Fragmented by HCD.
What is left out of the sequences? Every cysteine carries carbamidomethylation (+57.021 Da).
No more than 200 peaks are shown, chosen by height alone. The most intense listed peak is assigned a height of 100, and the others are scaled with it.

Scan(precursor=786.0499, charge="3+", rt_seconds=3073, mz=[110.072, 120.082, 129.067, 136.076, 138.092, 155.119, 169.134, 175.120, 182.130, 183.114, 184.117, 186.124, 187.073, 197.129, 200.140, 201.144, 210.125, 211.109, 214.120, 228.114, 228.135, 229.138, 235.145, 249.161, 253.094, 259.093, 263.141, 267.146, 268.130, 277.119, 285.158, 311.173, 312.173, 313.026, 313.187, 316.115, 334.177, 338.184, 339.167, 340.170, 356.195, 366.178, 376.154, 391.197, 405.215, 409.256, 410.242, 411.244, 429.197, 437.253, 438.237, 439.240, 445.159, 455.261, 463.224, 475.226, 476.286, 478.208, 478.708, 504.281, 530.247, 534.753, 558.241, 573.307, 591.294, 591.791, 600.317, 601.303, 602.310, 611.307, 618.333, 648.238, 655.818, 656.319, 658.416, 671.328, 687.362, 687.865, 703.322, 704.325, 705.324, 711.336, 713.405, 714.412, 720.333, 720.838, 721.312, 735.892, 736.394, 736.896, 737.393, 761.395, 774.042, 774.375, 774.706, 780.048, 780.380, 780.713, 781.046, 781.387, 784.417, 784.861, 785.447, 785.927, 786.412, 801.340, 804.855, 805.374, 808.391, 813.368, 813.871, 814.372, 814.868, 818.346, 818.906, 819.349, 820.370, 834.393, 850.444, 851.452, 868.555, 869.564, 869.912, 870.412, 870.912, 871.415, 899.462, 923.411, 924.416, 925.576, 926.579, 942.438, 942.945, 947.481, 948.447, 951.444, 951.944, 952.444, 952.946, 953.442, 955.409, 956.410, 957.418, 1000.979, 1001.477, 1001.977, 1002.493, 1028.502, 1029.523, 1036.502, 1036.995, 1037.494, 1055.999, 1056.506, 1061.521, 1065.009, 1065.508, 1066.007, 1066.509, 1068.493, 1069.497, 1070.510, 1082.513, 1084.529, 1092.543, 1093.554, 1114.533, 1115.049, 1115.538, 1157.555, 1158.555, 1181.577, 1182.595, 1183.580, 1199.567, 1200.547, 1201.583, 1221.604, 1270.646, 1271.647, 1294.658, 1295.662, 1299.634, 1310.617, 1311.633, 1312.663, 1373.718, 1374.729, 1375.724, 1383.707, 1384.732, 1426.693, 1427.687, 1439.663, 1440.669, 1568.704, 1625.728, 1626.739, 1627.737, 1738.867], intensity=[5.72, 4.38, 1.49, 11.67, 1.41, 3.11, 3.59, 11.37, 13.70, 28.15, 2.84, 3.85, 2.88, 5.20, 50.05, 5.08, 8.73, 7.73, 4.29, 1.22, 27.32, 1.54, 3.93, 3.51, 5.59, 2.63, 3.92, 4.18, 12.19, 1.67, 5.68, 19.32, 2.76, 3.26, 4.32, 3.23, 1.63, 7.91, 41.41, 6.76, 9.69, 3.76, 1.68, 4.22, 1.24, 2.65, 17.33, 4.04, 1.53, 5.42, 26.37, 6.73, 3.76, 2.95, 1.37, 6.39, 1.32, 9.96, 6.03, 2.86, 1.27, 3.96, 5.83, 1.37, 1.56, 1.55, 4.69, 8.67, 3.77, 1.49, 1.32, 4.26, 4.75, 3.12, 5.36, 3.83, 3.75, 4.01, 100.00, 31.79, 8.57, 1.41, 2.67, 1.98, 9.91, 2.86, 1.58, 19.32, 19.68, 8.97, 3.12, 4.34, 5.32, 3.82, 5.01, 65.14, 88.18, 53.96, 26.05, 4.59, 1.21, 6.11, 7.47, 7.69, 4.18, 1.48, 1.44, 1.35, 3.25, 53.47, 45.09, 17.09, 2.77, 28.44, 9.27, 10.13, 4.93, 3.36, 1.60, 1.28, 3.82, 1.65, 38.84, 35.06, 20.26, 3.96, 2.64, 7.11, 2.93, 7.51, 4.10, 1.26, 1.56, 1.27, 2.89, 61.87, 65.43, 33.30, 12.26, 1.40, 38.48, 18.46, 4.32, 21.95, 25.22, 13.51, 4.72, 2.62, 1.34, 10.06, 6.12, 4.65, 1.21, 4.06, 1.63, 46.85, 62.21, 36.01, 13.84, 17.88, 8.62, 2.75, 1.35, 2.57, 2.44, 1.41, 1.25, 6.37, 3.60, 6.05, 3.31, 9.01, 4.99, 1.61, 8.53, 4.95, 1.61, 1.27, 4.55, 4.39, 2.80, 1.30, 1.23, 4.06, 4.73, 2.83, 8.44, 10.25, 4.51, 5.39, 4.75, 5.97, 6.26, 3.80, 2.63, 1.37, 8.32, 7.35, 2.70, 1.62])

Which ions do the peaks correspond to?
175.120 = y1 +R, 475.226 = y4 +GQD, 703.322 = y6 +PM, 818.346 = y7 +D, 955.409 = y8 +H, 478.208 = y8²⁺, 1068.493 = y9 +L, 534.753 = y9²⁺, 1181.577 = y10 +L, 591.294 = y10²⁺, 1310.617 = y11 +E, 655.818 = y11²⁺, 1439.663 = y12 +E, 720.333 = y12²⁺, 1568.704 = y13 +E, 1625.728 = y14 +G, 813.368 = y14²⁺, 869.912 = y15²⁺ +L, 951.444 = y16²⁺ +Y, 1000.979 = y17²⁺ +V, 1036.502 = y18²⁺ +A, 1065.009 = y19²⁺ +G, 1114.533 = y20²⁺ +V, 228.135 = b2 +QV, 285.158 = b3 +G, 356.195 = b4 +A, 455.261 = b5 +V, 618.333 = b6 +Y, 711.336 = y12-H2O²⁺, 804.855 = y14-NH3²⁺, 942.438 = y16-H2O²⁺, 1055.999 = y19-H2O²⁺, 1056.506 = y19-NH3²⁺, 210.125 = b2-H2O, 211.109 = b2-NH3, 267.146 = b3-H2O, 268.130 = b3-NH3, 338.184 = b4-H2O, 339.167 = b4-NH3, 437.253 = b5-H2O, 438.237 = b5-NH3, 600.317 = b6-H2O, 601.303 = b6-NH3, 713.405 = b7-H2O, 899.462 = b9-H2O, 1028.502 = b10-H2O, 1157.555 = b11-H2O, 1270.646 = b12-H2O, 1383.707 = b13-H2O, 761.395 = b14-NH3²⁺, 818.906 = b15-NH3²⁺, 1082.513 = b20-H2O²⁺, 200.140 = a2, 780.048 = precursor-H2O³⁺, 129.067 = internal GA, 187.073 = internal GE, 235.145 = internal VY-CO, 253.094 = internal HD, 259.093 = internal EE, 263.141 = internal VY, 316.115 = internal GEE, 334.177 = internal AVY, 366.178 = internal LHD, 391.197 = internal GAVY, 429.197 = internal LGEE, 445.159 = internal GEEE, 463.224 = internal YLGE, 110.072 = immonium H, 136.076 = immonium Y, 201.144 = a2 iso1, 229.138 = b2 iso1, 340.170 = b4-NH3 iso1, 439.240 = b5-NH3 iso1, 478.708 = y8²⁺ iso1, 591.791 = y10²⁺ iso1, 602.310 = b6-NH3 iso1, 656.319 = y11²⁺ iso1, 704.325 = y6 iso1, 705.324 = y6 iso2, 714.412 = b7-H2O iso1, 720.838 = y12²⁺ iso1, 780.380 = precursor-H2O³⁺ iso1, 780.713 = precursor-H2O³⁺ iso2, 781.046 = precursor-H2O³⁺ iso3, 813.871 = y14²⁺ iso1, 814.372 = y14²⁺ iso2, 814.868 = y14²⁺ iso3, 819.349 = y7 iso1, 870.412 = y15²⁺ iso1, 870.912 = y15²⁺ iso2, 871.415 = y15²⁺ iso3, 942.945 = y16-H2O²⁺ iso1, 951.944 = y16²⁺ iso1, 952.444 = y16²⁺ iso2, 952.946 = y16²⁺ iso3, 956.410 = y8 iso1, 957.418 = y8 iso2, 1001.477 = y17²⁺ iso1, 1001.977 = y17²⁺ iso2, 1065.508 = y19²⁺ iso1, 1066.007 = y19²⁺ iso2, 1066.509 = y19²⁺ iso3, 1069.497 = y9 iso1, 1158.555 = b11-H2O iso1, 1271.647 = b12-H2O iso1, 1440.669 = y12 iso1, 1626.739 = y14 iso1, 1627.737 = y14 iso2

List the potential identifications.
QVGAVYLGEEELLHDPMGQDR (very strong)

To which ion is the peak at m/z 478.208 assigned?
That peak, m/z 478.208, is y8²⁺: the last 8 residues (HDPMGQDR), charge 2+.

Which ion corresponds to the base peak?
Peak m/z 703.322 -> y6: the last 6 residues (PMGQDR), charge 1+.

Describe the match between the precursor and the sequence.
Expected m/z 786.0461; deviation +4.8 ppm.